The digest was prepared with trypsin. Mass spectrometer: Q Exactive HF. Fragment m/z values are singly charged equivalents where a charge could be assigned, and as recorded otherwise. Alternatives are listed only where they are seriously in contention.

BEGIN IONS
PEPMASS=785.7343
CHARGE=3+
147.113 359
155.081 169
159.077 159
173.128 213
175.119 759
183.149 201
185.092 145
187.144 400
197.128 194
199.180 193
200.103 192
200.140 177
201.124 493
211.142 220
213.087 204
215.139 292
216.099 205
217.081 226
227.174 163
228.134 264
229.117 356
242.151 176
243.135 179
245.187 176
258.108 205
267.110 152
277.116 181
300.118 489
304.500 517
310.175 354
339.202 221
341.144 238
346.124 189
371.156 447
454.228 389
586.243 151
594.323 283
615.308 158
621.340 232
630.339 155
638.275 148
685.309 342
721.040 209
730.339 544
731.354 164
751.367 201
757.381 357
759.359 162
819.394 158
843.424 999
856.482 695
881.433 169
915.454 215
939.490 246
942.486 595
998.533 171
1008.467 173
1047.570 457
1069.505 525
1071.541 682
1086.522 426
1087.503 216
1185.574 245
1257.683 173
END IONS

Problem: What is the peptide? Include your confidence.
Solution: DPAGIFELVEVVGNGTYGQVYK
How sure: 99%

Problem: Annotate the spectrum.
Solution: y1+ = 147.113; a2+ = 185.092; b2+ = 213.087; AGI internal = 242.151; y2+ = 310.175; PAGI internal = 339.202; b4+ = 341.144; b5+ = 454.228; y5+ = 594.323; PAGIFE internal = 615.308; b7+ = 730.339; y6+ = 757.381; b8+ = 843.424; y8+ = 915.454; b9+ = 942.486; y10-NH3+ = 1069.505; b10+ = 1071.541; y10+ = 1086.522; y11+ = 1185.574

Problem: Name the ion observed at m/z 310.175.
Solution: That's y2+ at m/z 310.175, in other words the last 2 residues (YK), charge 1+.

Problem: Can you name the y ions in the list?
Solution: y1, y2, y5, y6, y8, y10 and y11.